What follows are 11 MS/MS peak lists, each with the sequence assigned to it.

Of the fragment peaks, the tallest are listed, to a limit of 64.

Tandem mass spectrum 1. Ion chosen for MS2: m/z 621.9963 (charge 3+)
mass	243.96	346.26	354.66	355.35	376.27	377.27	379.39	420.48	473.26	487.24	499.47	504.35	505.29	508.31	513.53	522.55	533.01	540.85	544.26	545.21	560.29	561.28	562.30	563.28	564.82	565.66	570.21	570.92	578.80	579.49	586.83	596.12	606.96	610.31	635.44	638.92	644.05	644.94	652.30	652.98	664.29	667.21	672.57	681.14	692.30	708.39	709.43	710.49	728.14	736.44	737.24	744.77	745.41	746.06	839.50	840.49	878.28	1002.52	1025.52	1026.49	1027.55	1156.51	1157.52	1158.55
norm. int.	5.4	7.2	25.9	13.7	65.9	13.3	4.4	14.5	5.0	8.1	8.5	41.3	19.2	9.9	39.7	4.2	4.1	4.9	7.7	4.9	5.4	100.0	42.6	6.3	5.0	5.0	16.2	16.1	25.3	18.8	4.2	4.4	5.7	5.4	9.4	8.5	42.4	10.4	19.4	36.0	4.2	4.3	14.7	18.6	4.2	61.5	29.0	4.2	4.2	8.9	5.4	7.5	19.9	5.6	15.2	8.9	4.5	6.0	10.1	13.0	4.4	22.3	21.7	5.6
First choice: AITHLNNNFMFGQK[+229.1629], 99%
Precursor mass error: +0.3 ppm
Matched peaks: 376.27 y(1); 504.35 y(2); 561.28 y(3); 708.39 y(4); 354.66 y(4)++; 839.50 y(5); 420.48 y(5)++; 878.28 b(8); 1025.52 b(9); 513.53 b(9)++; 1156.51 b(10); 578.80 b(10)++; 652.30 b(11)++; 681.14 b(12)++; 744.77 b(13)++; 487.24 y(2)-NH3; 544.26 y(3)-NH3; 508.31 a(5); 570.21 b(10)-NH3++ or b(10)-H2O++; 377.27 y(1) iso1; 562.30 y(3) iso1; 709.43 y(4) iso1

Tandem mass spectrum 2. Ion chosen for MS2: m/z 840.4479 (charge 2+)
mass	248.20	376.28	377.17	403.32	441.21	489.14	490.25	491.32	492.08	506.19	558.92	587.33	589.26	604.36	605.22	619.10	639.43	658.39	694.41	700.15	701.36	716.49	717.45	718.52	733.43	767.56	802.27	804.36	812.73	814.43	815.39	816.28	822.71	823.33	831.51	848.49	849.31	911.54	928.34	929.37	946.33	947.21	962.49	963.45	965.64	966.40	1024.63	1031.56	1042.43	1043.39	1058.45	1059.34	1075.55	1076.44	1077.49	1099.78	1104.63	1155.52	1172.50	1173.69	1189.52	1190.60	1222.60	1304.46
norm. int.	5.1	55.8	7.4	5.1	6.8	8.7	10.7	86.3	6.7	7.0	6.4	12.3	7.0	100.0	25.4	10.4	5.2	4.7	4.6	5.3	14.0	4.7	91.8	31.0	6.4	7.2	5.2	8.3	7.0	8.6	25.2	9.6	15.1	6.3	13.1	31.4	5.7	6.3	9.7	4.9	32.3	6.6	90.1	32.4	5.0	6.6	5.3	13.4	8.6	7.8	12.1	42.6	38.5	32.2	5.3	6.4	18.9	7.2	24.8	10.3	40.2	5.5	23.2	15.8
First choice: VDNEFLNMLLDK[+229.1629], 99%
Precursor mass error: +0.6 ppm
Matched peaks: 376.28 y(1); 491.32 y(2); 604.36 y(3); 717.45 y(4); 848.49 y(5); 962.49 y(6); 1075.55 y(7); 1222.60 y(8); 733.43 y(10)++; 605.22 b(5); 1189.52 b(10); 1304.46 b(11); 441.21 b(4)-NH3; 701.36 b(6)-NH3; 814.43 b(7)-H2O; 815.39 b(7)-NH3; 946.33 b(8)-NH3; 1058.45 b(9)-H2O; 1172.50 b(10)-NH3; 804.36 a(7); 587.33 y(3)-NH3 or b(5)-H2O; 831.51 precursor-H2O++; 377.17 y(1) iso1; 718.52 y(4) iso1; 816.28 b(7)-NH3 iso1; 849.31 y(5) iso1; 947.21 b(8)-NH3 iso1; 1173.69 b(10)-NH3 iso1; 1190.60 b(10) iso1

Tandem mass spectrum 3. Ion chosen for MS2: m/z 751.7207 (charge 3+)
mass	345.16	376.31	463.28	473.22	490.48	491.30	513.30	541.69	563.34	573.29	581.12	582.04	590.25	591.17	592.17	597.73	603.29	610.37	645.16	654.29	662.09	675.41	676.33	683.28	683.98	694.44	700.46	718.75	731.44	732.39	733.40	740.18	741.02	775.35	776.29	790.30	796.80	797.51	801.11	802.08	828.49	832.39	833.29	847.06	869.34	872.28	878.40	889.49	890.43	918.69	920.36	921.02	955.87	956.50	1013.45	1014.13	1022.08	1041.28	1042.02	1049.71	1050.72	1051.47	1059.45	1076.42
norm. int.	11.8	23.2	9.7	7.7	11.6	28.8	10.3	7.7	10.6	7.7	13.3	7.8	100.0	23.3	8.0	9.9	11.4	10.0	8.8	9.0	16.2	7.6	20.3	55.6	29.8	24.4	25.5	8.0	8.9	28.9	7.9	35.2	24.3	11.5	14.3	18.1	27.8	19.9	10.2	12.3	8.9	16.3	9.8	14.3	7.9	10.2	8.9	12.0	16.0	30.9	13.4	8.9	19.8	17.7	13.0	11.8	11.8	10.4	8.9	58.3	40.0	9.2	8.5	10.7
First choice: VGDFGDAINWPTPGEIAHK[+229.1629], 99%
Precursor mass error: -1.2 ppm
Matched peaks: 376.31 y(1); 513.30 y(2); 541.69 y(8)++; 590.25 y(9)++; 683.28 y(10)++; 740.18 y(11)++; 718.75 y(18)+++; 662.09 b(7); 775.35 b(8); 573.29 b(6)-H2O; 889.49 y(14)++ or b(9)

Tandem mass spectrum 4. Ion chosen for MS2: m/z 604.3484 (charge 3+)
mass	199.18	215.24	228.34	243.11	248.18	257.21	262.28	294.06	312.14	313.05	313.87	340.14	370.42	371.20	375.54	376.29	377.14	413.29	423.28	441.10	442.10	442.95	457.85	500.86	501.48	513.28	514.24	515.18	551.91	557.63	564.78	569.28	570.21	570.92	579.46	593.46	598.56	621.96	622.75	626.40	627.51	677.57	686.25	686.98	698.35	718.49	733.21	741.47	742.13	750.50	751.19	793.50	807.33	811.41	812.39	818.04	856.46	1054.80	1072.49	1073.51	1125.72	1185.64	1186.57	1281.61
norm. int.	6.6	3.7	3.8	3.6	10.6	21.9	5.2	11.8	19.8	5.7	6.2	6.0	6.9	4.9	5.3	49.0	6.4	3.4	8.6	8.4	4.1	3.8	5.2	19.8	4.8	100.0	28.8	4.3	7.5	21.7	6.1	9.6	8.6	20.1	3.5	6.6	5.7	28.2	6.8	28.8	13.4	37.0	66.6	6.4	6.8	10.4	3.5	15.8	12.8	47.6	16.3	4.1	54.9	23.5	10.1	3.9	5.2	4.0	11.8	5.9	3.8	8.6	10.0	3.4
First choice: TPLEQEIFNLLHK[+229.1629], 99%
Precursor mass error: +2.3 ppm
Matched peaks: 376.29 y(1); 513.28 y(2); 257.21 y(2)++; 626.40 y(3); 313.87 y(3)++; 370.42 y(4)++; 557.63 y(7)++; 621.96 y(8)++; 686.25 y(9)++; 750.50 y(10)++; 807.33 y(11)++; 570.92 y(12)+++; 199.18 b(2); 312.14 b(3); 441.10 b(4); 569.28 b(5); 698.35 b(6); 811.41 b(7); 1072.49 b(9); 1185.64 b(10); 593.46 b(10)++; 718.49 b(12)++; 741.47 y(10)-H2O++; 294.06 b(3)-H2O; 423.28 b(4)-H2O; 1281.61 b(11)-NH3; 500.86 y(6)++ or y(10)+++; 377.14 y(1) iso1; 514.24 y(2) iso1; 627.51 y(3) iso1; 812.39 b(7) iso1; 1073.51 b(9) iso1

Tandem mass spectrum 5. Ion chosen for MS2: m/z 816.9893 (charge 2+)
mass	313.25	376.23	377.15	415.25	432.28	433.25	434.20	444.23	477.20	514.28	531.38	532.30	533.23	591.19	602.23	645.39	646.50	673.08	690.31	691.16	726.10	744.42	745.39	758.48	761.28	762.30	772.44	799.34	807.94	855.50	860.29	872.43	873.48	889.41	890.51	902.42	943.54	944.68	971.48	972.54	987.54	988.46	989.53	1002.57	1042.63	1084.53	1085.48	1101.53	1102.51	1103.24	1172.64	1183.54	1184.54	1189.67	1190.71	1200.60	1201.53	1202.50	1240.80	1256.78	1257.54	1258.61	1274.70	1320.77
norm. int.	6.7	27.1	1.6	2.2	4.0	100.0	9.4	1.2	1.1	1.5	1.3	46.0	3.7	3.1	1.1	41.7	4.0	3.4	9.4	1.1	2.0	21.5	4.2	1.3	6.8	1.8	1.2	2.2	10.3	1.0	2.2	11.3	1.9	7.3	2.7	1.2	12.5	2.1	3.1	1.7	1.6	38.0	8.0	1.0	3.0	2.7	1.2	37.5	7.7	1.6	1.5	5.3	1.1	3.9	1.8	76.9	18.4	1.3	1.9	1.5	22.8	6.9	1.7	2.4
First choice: NVVMFVAQVLVGK[+229.1629], 99%
Precursor mass error: +0.3 ppm
Matched peaks: 376.23 y(1); 433.25 y(2); 532.30 y(3); 645.39 y(4); 744.42 y(5); 872.43 y(6); 943.54 y(7); 1042.63 y(8); 1189.67 y(9); 1320.77 y(10); 313.25 b(3); 591.19 b(5); 690.31 b(6); 761.28 b(7); 889.41 b(8); 988.46 b(9); 1101.53 b(10); 1200.60 b(11); 1257.54 b(12); 415.25 y(2)-H2O; 971.48 b(9)-NH3; 1084.53 b(10)-NH3; 1183.54 b(11)-NH3; 807.94 precursor-H2O++; 377.15 y(1) iso1; 434.20 y(2) iso1; 533.23 y(3) iso1; 646.50 y(4) iso1; 691.16 b(6) iso1; 745.39 y(5) iso1; 762.30 b(7) iso1; 873.48 y(6) iso1; 890.51 b(8) iso1; 944.68 y(7) iso1; 972.54 b(9)-NH3 iso1; 989.53 b(9) iso1; 1085.48 b(10)-NH3 iso1; 1102.51 b(10) iso1; 1184.54 b(11)-NH3 iso1; 1190.71 y(9) iso1; 1201.53 b(11) iso1; 1258.61 b(12) iso1

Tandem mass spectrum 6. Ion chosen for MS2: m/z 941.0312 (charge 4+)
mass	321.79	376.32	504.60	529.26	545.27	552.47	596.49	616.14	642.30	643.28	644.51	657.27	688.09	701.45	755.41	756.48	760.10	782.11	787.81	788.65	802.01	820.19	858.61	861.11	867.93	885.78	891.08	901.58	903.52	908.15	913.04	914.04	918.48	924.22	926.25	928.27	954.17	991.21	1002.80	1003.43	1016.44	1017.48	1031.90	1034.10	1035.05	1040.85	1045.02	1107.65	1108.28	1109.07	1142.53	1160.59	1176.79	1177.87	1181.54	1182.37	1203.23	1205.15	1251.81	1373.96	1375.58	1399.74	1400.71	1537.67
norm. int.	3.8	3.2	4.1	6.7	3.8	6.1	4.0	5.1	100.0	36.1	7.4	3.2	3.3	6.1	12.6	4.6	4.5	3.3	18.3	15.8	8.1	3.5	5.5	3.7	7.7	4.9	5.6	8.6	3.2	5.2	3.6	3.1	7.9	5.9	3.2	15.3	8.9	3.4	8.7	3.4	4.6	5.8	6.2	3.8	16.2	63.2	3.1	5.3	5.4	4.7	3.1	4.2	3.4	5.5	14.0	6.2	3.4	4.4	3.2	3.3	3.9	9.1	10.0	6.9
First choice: [+229.1629]-GTK[+229.1629]PFK[+229.1629]PLEQLMGVFPAASGNFLPPSWR selected as M+1, 85%
Matched peaks: 545.27 y(4); 642.30 y(5); 321.79 y(5)++; 755.41 y(6); 1016.44 y(8); 1160.59 y(10); 1399.74 y(13); 1107.65 b(14)++; 1181.54 b(15)++; 787.81 b(15)+++; 1002.80 b(22)+++; 1142.53 y(10)-H2O; 643.28 y(5) iso1; 756.48 y(6) iso1

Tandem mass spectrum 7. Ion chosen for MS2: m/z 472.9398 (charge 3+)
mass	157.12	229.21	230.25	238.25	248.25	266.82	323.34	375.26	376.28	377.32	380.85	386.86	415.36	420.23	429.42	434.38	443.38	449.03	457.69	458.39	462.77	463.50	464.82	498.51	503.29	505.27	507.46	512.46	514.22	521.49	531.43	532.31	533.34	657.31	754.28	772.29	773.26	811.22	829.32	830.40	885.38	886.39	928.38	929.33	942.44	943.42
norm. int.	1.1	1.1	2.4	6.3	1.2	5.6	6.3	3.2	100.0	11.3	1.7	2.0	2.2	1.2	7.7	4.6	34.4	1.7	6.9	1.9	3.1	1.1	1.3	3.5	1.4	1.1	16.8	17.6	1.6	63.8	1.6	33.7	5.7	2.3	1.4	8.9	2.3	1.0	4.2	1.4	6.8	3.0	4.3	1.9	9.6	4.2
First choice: GFHTTIDIGVK[+229.1629], 99%
Precursor mass error: +0.0 ppm
Matched peaks: 376.28 y(1); 238.25 y(2)++; 532.31 y(3); 266.82 y(3)++; 323.34 y(4)++; 657.31 b(6); 772.29 b(7); 885.38 b(8); 443.38 b(8)++; 942.44 b(9); 521.49 b(10)++; 434.38 b(8)-H2O++; 462.77 b(9)-H2O++; 512.46 b(10)-H2O++; 377.32 y(1) iso1; 533.34 y(3) iso1; 773.26 b(7) iso1; 886.39 b(8) iso1; 943.42 b(9) iso1

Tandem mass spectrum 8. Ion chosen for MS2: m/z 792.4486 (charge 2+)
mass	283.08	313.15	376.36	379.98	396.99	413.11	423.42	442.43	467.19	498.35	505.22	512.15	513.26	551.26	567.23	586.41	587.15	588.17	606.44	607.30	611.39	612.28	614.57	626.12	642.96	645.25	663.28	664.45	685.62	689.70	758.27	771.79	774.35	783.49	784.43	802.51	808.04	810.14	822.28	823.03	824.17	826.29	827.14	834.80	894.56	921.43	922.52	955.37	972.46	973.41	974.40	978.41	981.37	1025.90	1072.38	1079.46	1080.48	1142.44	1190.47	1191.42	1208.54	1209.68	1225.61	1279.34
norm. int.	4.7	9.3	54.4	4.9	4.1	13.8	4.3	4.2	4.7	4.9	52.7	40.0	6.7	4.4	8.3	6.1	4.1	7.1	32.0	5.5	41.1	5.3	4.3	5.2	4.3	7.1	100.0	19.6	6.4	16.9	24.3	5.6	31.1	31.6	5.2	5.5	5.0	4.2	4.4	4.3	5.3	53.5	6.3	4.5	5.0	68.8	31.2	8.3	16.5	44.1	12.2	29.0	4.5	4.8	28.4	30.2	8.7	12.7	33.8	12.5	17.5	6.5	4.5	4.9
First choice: DLLAVVFYGTEK[+229.1629], 99%
Precursor mass error: +1.1 ppm
Matched peaks: 376.36 y(1); 505.22 y(2); 606.44 y(3); 663.28 y(4); 826.29 y(5); 973.41 y(6); 1072.38 y(7); 586.41 y(8)++; 413.11 b(4); 512.15 b(5); 611.39 b(6); 758.27 b(7); 921.43 b(8); 978.41 b(9); 1079.46 b(10); 1208.54 b(11); 588.17 y(3)-H2O; 645.25 y(4)-H2O; 955.37 y(6)-H2O; 1225.61 y(9)-NH3; 1190.47 b(11)-H2O; 783.49 precursor-H2O++; 513.26 b(5) iso1; 607.30 y(3) iso1; 612.28 b(6) iso1; 664.45 y(4) iso1; 827.14 y(5) iso1; 922.52 b(8) iso1; 974.40 y(6) iso1; 1080.48 b(10) iso1; 1191.42 b(11)-H2O iso1; 1209.68 b(11) iso1

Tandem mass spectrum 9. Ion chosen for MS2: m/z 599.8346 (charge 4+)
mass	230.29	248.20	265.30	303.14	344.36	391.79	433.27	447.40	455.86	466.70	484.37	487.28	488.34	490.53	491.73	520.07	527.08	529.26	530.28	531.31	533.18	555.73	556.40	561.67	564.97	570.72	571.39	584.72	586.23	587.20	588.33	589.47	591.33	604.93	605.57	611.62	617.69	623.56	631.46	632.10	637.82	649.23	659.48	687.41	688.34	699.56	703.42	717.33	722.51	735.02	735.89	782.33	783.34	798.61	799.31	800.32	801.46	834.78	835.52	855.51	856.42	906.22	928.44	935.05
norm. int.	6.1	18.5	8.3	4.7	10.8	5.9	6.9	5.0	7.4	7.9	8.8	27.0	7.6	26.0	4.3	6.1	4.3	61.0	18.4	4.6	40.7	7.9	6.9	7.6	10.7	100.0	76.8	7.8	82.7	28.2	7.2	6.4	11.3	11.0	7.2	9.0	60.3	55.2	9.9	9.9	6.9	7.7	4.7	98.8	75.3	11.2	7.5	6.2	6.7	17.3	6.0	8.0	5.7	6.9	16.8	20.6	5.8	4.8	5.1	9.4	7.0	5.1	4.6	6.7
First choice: K[+229.1629]EPPK[+229.1629]EETAQLTGPEAGR, 85% / [+229.1629]-KEPPK[+229.1629]EETAQLTGPEAGR, 10%
The site of the modification is ambiguous.
Precursor mass error: -0.8 ppm
Matched peaks (best match): 303.14 y(3); 529.26 y(5); 265.30 y(5)++; 586.23 y(6); 687.41 y(7); 344.36 y(7)++; 800.32 y(8); 928.44 y(9); 487.28 b(2); 699.56 b(8)++; 735.02 b(9)++; 490.53 b(9)+++; 799.31 b(10)++; 533.18 b(10)+++; 855.51 b(11)++; 570.72 b(11)+++; 623.56 b(13)+++; 556.40 a(3); 488.34 b(2) iso1; 530.28 y(5) iso1; 587.20 y(6) iso1; 801.46 y(8) iso1

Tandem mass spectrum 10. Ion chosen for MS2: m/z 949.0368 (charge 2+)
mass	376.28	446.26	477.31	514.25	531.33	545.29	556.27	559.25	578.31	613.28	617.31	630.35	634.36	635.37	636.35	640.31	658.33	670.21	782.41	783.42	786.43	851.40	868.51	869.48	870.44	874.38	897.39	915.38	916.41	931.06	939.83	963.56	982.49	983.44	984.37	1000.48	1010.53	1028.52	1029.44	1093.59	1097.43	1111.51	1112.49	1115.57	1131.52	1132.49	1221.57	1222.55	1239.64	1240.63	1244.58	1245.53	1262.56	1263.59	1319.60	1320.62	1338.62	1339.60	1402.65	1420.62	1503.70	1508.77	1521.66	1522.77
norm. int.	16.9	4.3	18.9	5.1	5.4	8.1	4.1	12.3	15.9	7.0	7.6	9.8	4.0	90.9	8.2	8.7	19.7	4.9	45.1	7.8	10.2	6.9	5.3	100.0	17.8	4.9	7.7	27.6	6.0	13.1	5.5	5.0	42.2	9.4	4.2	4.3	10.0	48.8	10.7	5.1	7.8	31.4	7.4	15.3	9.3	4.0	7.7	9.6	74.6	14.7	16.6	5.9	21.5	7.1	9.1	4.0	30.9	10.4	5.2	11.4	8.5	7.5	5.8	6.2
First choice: LGFAGLVQEISFGTTK[+229.1629], 99%
Precursor mass error: +1.6 ppm
Matched peaks: 376.28 y(1); 477.31 y(2); 578.31 y(3); 635.37 y(4); 782.41 y(5); 869.48 y(6); 982.49 y(7); 1111.51 y(8); 556.27 y(8)++; 1239.64 y(9); 1338.62 y(10); 1508.77 y(12); 446.26 b(5); 559.25 b(6); 658.33 b(7); 786.43 b(8); 915.38 b(9); 1028.52 b(10); 1115.57 b(11); 1262.56 b(12); 1319.60 b(13); 1420.62 b(14); 1521.66 b(15); 617.31 y(4)-H2O; 851.40 y(6)-H2O; 1093.59 y(8)-H2O; 1221.57 y(9)-H2O; 1222.55 y(9)-NH3; 640.31 b(7)-H2O; 897.39 b(9)-H2O; 1010.53 b(10)-H2O; 1097.43 b(11)-H2O; 1244.58 b(12)-H2O; 1402.65 b(14)-H2O; 1503.70 b(15)-H2O; 531.33 a(6); 630.35 a(7); 1000.48 a(10); 636.35 y(4) iso1; 783.42 y(5) iso1; 870.44 y(6) iso1; 916.41 b(9) iso1; 983.44 y(7) iso1; 1029.44 b(10) iso1; 1112.49 y(8) iso1; 1240.63 y(9) iso1; 1263.59 b(12) iso1; 1339.60 y(10) iso1; 1522.77 b(15) iso1

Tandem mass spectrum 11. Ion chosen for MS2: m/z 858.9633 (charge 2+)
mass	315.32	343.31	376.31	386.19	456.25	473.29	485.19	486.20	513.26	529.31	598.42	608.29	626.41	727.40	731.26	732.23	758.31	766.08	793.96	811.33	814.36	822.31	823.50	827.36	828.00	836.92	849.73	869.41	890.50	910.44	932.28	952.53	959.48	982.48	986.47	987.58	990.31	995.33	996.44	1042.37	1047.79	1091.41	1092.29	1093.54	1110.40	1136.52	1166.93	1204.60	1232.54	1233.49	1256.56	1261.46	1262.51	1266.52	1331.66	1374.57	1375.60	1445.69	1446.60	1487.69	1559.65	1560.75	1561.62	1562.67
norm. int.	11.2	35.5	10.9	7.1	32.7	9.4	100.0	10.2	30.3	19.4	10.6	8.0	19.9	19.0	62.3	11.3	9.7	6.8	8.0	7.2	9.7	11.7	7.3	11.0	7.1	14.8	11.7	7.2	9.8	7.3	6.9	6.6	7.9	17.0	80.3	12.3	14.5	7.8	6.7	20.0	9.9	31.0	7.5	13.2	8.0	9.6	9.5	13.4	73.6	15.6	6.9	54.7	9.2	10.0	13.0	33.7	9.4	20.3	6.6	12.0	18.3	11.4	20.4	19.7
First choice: [+229.1629]-LIGLTSGDMDVNPR, 99%
Precursor mass error: +2.4 ppm
Matched peaks: 386.19 y(3); 485.19 y(4); 731.26 y(6); 990.31 y(9); 1091.41 y(10); 1261.46 y(12); 1374.57 y(13); 343.31 b(1); 456.25 b(2); 513.26 b(3); 626.41 b(4); 727.40 b(5); 814.36 b(6); 986.47 b(8); 1232.54 b(10); 1331.66 b(11); 1445.69 b(12); 608.29 b(4)-H2O; 315.32 a(1); 598.42 a(4); 1204.60 y(11) or a(10); 849.73 precursor-H2O++; 486.20 y(4) iso1; 732.23 y(6) iso1; 987.58 b(8) iso1; 1092.29 y(10) iso1; 1233.49 b(10) iso1; 1262.51 y(12) iso1; 1375.60 y(13) iso1; 1446.60 b(12) iso1

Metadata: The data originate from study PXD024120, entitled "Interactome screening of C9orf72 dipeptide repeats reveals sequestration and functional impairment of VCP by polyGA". Source organism: Homo sapiens. Sample details: strain: HEK293T; material: cells; extract: streptavidin pull-down of biotinylated proteins; mixed conditions: BioID2 alone, BioID2-polyGP, -polyGA, -polyPA, -polyGR, -polyPR, pools. Enzyme used for proteolysis: trypsin. The instrument in this experiment was Orbitrap Fusion Lumos; ions were fragmented by CID. Fragment masses are of low resolution, good to about 0.5 m/z.